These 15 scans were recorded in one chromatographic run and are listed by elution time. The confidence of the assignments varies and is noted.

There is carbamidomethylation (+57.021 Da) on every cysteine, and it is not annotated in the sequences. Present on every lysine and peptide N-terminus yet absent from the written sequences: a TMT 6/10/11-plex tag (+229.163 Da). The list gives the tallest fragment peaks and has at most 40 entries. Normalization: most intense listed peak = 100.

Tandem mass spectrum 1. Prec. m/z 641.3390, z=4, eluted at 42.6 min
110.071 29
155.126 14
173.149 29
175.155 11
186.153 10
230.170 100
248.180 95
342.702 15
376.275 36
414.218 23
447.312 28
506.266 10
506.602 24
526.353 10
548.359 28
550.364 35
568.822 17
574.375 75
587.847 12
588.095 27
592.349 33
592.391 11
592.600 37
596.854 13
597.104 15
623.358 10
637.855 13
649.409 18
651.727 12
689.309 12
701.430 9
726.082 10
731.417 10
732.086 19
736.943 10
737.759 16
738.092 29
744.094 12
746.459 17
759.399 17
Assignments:
376.275: y1
574.375: y3
550.364: y6 2+
701.430: y9 2+
736.943: y10 2+
414.218: b2-H3PO4
526.353: int. PAK
230.170: whole tag
Top candidate: S[Phospho]DRRS[Phospho]VASSQPAKPTK (moderate, 70%) or S[Phospho]DRRSVAS[Phospho]SQPAKPTK (very low, 10%) or S[Phospho]DRRSVASS[Phospho]QPAKPTK (very low, 5%)
The doubt is over which residue is modified.

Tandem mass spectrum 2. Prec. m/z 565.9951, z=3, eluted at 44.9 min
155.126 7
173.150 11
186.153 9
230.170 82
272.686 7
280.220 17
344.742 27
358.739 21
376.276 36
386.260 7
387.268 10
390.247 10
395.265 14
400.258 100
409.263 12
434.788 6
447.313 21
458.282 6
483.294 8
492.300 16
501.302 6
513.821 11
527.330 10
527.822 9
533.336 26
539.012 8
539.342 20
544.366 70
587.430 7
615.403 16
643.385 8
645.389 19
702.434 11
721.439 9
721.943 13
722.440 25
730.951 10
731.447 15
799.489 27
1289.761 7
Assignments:
376.276: y1
447.313: y2
544.366: y3
272.686: y3 2+
615.403: y4
702.434: y5
799.489: y6
587.430: b1
358.739: b2 2+
400.258: b3-H3PO4 2+
492.300: b5-H3PO4 2+
527.822: b6-H3PO4 2+
533.336: prec-H3PO4 3+
230.170: whole tag
Top candidate: KET[Phospho]PSAPAK (very high, 99%)
Monoisotopic mass: 1694.9577 Da
Explained intensity: 59%
Bonds covered: 8 of 8

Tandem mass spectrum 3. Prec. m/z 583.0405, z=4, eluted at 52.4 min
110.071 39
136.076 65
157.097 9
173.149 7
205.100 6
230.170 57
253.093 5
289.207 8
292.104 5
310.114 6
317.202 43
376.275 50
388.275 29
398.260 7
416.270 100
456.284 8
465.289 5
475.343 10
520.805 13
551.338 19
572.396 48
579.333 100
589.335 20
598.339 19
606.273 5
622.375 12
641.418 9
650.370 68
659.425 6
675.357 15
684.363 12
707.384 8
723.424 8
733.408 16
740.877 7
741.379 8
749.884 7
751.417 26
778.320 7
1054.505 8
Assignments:
376.275: y1
475.343: y2
572.396: y3
317.202: b1
416.270: b2
579.333: b3
650.370: b4
751.417: b5
1054.505: b8
641.418: y4-H3PO4
456.284: y6-H3PO4 2+
520.805: y7-H3PO4 2+
589.335: y8-H3PO4 2+
675.357: y10-H3PO4 2+
740.877: y11-H3PO4 2+
398.260: b2-H2O
733.408: b5-H2O
289.207: a1
388.275: a2
551.338: a3
622.375: a4
723.424: a5
253.093: int. DH
310.114: int. GDH
110.071: Imm-H
136.076: Imm-Y
230.170: whole tag
741.379: y11-H3PO4 2+ isotope
Top candidate: SVYATMGDHENRS[Phospho]PVK (very high, 99%)
Monoisotopic mass: 2328.1339 Da
Explained intensity: 89%
Bonds covered: 9 of 15

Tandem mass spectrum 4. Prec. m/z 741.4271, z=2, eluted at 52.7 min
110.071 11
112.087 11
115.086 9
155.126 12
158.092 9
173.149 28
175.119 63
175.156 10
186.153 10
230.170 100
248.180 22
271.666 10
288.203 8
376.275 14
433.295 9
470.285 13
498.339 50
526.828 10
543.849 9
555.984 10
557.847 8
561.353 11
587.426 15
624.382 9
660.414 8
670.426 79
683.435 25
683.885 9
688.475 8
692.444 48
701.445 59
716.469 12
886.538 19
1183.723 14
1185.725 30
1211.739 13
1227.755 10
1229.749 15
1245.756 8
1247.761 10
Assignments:
175.119: y1
288.203: y2
498.339: y4
587.426: b1
716.469: b2
158.092: y1-NH3
886.538: b4-H3PO4
688.475: a2
692.444: prec-H3PO4 2+
112.087: Imm-R-NH3
230.170: whole tag
Top candidate: KETS[Phospho]PLLR (high, 95%)
Monoisotopic mass: 1480.8420 Da
Explained intensity: 41%
Bonds covered: 5 of 7

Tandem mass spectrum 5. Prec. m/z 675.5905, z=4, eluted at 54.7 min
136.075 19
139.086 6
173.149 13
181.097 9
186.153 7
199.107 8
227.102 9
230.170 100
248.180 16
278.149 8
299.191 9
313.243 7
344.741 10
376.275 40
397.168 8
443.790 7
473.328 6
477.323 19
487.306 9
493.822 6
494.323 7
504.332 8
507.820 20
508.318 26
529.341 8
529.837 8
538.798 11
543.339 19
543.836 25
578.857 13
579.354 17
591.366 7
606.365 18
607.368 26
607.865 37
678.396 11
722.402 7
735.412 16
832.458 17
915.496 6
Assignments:
376.275: y1
504.332: y2
591.366: y3
678.396: y4
735.412: y5
397.168: b1
487.306: y2-NH3
538.798: b6-H3PO4 2+
136.075: Imm-Y
230.170: whole tag
Top candidate: S[Phospho]PVGKS[Phospho]PPSTGSTYGSSQK (moderate, 80%)

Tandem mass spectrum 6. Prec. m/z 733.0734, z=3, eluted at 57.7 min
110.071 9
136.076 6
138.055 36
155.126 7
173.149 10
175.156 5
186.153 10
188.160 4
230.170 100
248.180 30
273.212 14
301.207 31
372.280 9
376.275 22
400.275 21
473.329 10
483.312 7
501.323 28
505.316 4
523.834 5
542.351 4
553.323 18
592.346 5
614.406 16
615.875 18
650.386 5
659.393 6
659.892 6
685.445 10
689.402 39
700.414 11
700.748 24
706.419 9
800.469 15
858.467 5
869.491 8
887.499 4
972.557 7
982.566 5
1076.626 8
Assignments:
376.275: y1
505.316: y2
592.346: y3
689.402: y4
523.834: y5 2+
301.207: b1
501.323: b3
483.312: b3-H2O
273.212: a1
473.329: a3
700.414: prec-H3PO4 3+
542.351: int. KPS
230.170: whole tag
700.748: prec-H3PO4 3+ isotope
Top candidate: ASLPS[Phospho]SEVAKPSEK (low, 55%) or ASLPSS[Phospho]EVAKPSEK (low, 45%)
The doubt is over which residue is modified.

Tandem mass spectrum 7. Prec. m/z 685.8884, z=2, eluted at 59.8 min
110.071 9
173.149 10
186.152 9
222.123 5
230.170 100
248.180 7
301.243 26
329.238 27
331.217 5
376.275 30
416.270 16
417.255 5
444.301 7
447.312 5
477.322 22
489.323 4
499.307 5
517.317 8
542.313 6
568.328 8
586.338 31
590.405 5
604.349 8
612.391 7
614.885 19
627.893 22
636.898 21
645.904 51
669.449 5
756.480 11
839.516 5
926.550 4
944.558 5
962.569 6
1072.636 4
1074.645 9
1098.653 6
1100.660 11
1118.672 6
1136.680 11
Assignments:
376.275: y1
477.322: y2
590.405: y3
329.238: b1
416.270: b2
517.317: b3
669.449: y4-H2O
756.480: y5-H3PO4
944.558: y7-H3PO4
499.307: b3-H2O
586.338: b4-H3PO4
301.243: a1
489.323: a3
636.898: prec-H3PO4 2+
230.170: whole tag
Top candidate: VSTS[Phospho]PLTK (very high, 98%)
Monoisotopic mass: 1369.7624 Da
Explained intensity: 56%
Bonds covered: 6 of 7

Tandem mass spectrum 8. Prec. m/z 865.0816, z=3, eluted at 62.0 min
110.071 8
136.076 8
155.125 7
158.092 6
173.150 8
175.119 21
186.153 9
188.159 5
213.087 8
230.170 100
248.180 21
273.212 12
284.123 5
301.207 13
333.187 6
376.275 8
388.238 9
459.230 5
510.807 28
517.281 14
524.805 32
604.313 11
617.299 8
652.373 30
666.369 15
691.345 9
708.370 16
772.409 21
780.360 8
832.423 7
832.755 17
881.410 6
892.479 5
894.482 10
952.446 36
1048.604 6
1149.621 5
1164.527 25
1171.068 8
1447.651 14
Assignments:
175.119: y1
333.187: y3
301.207: b1
388.238: b2
517.281: b3
604.313: b4
691.345: b5
1048.604: b6
524.805: b6 2+
666.369: b8 2+
772.409: b10 2+
158.092: y1-NH3
459.230: y5-H3PO4
617.299: y7-H3PO4
780.360: y8-H3PO4
881.410: y9-H3PO4
952.446: y10-H3PO4
1164.527: y12-H3PO4
1447.651: y14-H3PO4
273.212: a1
832.423: prec-H3PO4 3+
213.087: int. PD
284.123: int. PDA
136.076: Imm-Y
230.170: whole tag
832.755: prec-H3PO4 3+ isotope
Top candidate: ASESSKPWPDATYGTGS[Phospho]ASR (high, 90%) or ASESSKPWPDATYGT[Phospho]GSASR (very low, 5%)
The doubt is over which residue is modified.
Monoisotopic mass: 2592.2263 Da
Explained intensity: 71%
Bonds covered: 10 of 19

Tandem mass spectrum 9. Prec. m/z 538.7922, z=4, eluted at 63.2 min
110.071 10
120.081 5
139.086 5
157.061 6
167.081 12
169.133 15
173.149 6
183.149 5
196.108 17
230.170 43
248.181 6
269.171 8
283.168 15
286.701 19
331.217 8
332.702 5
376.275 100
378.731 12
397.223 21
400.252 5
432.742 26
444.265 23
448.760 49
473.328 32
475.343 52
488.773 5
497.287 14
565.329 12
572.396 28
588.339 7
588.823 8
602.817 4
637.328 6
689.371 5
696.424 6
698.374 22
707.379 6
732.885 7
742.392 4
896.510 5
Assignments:
376.275: y1
475.343: y2
572.396: y3
286.701: y3 2+
444.265: b2
378.731: b5 2+
602.817: b9 2+
896.510: b7-H3PO4
448.760: b7-H3PO4 2+
497.287: b8-H3PO4 2+
637.328: b10-H2O 2+
698.374: b12-H3PO4 2+
230.170: whole tag
Top candidate: VDVGRAS[Phospho]PLSSDSPVK (very high, 99%)
Monoisotopic mass: 2151.1342 Da
Explained intensity: 59%
Bonds covered: 6 of 15

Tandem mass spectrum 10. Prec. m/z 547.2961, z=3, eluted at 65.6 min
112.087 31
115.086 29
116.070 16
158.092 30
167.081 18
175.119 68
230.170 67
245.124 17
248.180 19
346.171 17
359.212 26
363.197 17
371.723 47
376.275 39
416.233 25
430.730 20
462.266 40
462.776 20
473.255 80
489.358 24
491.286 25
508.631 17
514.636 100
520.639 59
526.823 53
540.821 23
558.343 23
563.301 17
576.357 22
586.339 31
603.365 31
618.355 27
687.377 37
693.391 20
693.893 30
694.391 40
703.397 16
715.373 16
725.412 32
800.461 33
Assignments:
175.119: y1
363.197: y3
462.266: y4
618.355: y6
359.212: b1
473.255: b2
586.339: b3
371.723: b4 2+
158.092: y1-NH3
245.124: y2-NH3
346.171: y3-NH3
687.377: y7-H3PO4
800.461: y8-H3PO4
725.412: b4-NH3
462.776: b6-H3PO4 2+
491.286: b7-H3PO4 2+
540.821: b8-H3PO4 2+
558.343: a3
514.636: prec-H3PO4 3+
112.087: Imm-R-NH3
230.170: whole tag
Top candidate: ENLRLS[Phospho]GVVTSR (very high, 99%)
Monoisotopic mass: 1638.8657 Da
Explained intensity: 61%
Bonds covered: 8 of 11

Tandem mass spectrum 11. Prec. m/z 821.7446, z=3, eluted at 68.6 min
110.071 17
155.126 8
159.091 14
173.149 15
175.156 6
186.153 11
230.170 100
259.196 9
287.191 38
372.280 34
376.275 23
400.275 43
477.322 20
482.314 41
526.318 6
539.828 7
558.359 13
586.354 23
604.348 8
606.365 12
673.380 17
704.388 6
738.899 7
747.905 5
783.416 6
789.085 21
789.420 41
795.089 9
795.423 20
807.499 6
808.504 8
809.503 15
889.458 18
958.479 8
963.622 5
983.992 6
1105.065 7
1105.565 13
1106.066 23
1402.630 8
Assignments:
376.275: y1
477.322: y2
606.365: y3
963.622: y4
482.314: y4 2+
539.828: y5 2+
604.348: y6 2+
704.388: y8 2+
287.191: b1
400.275: b2
586.354: b3
673.380: b4
889.458: b6
738.899: y9-H3PO4 2+
958.479: b7-H3PO4
1402.630: b11-H3PO4
259.196: a1
372.280: a2
558.359: a3
789.085: prec-H3PO4 3+
159.091: Imm-W
230.170: whole tag
789.420: prec-H3PO4 3+ isotope
Top candidate: GLWSTDS[Phospho]AEEDKETK (high, 95%)
Monoisotopic mass: 2462.2187 Da
Explained intensity: 74%
Bonds covered: 12 of 14

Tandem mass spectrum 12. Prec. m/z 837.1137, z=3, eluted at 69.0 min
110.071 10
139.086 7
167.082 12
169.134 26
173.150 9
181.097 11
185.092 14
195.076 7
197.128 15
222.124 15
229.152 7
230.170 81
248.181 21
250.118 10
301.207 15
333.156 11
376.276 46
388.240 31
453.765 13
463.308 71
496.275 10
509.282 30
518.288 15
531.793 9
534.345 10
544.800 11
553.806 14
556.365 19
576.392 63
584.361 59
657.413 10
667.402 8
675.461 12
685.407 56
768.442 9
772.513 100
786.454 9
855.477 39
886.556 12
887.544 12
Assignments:
376.276: y1
463.308: y2
576.392: y3
675.461: y4
772.513: y5
886.556: y6
301.207: b1
388.240: b2
584.361: b4
685.407: b5
786.454: b6
667.402: b5-H2O
768.442: b6-H2O
855.477: b7-H3PO4
556.365: a4
657.413: a5
167.082: int. SP-H2O
169.134: int. PV-CO
185.092: int. SP
197.128: int. PV
230.170: whole tag
Top candidate: ASPVTTS[Phospho]PTAATTQNPVLSK (high, 90%)
Monoisotopic mass: 2508.3242 Da
Explained intensity: 75%
Bonds covered: 11 of 19

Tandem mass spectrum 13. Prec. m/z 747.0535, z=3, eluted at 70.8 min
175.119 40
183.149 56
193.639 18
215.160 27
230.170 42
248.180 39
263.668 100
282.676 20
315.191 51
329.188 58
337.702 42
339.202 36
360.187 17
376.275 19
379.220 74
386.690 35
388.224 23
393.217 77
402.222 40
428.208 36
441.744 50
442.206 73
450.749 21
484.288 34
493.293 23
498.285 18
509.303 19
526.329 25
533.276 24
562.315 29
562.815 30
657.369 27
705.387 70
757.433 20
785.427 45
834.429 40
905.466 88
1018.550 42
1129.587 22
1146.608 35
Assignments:
175.119: y1
705.387: y7
834.429: y8
905.466: y9
1018.550: y10
1146.608: y11
193.639: b1 2+
442.206: b5 2+
360.187: y3-NH3
1129.587: y11-NH3
526.329: b3-H3PO4
263.668: b3-H3PO4 2+
657.369: b4-H3PO4
329.188: b4-H3PO4 2+
785.427: b5-H3PO4
393.217: b5-H3PO4 2+
441.744: b6-H3PO4 2+
498.285: b7-H3PO4 2+
562.315: b8-H3PO4 2+
339.202: int. QPI
230.170: whole tag
562.815: b8-H3PO4 2+ isotope
Top candidate: RAS[Phospho]MQPIQIAEGTGITTR (very high, 99%)
Monoisotopic mass: 2238.1395 Da
Explained intensity: 62%
Bonds covered: 8 of 17

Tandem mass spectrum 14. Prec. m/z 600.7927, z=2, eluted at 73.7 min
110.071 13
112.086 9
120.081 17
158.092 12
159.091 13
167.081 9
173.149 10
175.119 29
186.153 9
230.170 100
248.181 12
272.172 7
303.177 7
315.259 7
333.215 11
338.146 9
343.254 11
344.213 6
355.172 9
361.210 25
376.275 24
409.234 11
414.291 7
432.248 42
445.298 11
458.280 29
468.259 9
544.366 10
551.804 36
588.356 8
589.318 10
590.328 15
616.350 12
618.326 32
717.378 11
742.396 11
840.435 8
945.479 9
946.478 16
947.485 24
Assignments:
175.119: y1
303.177: y2
361.210: b1
432.248: b2
618.326: b3
158.092: y1-NH3
742.396: y6-H3PO4
333.215: a1
590.328: a3
551.804: prec-H3PO4 2+
112.086: Imm-R-NH3
159.091: Imm-W
230.170: whole tag
Top candidate: MAWLS[Phospho]QR (very high, 98%)
Monoisotopic mass: 1199.5725 Da
Explained intensity: 52%
Bonds covered: 5 of 6

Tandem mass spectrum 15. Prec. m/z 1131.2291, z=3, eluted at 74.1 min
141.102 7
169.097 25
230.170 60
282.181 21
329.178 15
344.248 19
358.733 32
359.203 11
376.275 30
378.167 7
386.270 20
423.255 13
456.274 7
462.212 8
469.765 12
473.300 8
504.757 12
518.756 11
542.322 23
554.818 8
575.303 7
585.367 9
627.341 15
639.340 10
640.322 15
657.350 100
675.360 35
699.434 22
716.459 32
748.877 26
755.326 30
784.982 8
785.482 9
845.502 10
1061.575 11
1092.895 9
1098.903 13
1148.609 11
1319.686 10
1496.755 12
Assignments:
376.275: y1
716.459: y4
358.733: y4 2+
845.502: y5
423.255: y5 2+
1061.575: y7
1148.609: y8
1496.755: y11
748.877: y11 2+
386.270: b1
473.300: b2
755.326: b4
378.167: b4 2+
462.212: b6 2+
518.756: b7 2+
1319.686: b10
699.434: y4-NH3
639.340: y9-H2O 2+
456.274: b2-NH3
542.322: b3-H3PO4
657.350: b4-H3PO4
329.178: b4-H3PO4 2+
469.765: b7-H3PO4 2+
554.818: b9-H3PO4 2+
141.102: int. PA-CO
169.097: int. PA
282.181: int. PAL
230.170: whole tag
Top candidate: RSS[Phospho]DPALIGLSTSVSDSNFSSEEPSRK (high, 90%) or RS[Phospho]SDPALIGLSTSVSDSNFSSEEPSRK (very low, 10%)
The doubt is over which residue is modified.
Monoisotopic mass: 3390.6710 Da
Explained intensity: 78%
Bonds covered: 12 of 26

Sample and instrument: The sample under study is from Homo sapiens. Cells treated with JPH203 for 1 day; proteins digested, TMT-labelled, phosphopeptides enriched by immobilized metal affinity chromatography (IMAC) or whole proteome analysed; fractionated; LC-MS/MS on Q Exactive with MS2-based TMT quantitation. Recorded for this sample: strain: HuCCT1; material: biliary tract cancer cells; extract: IMAC phosphopeptide enrichment. The proteins had been digested by trypsin. Measured on Q Exactive.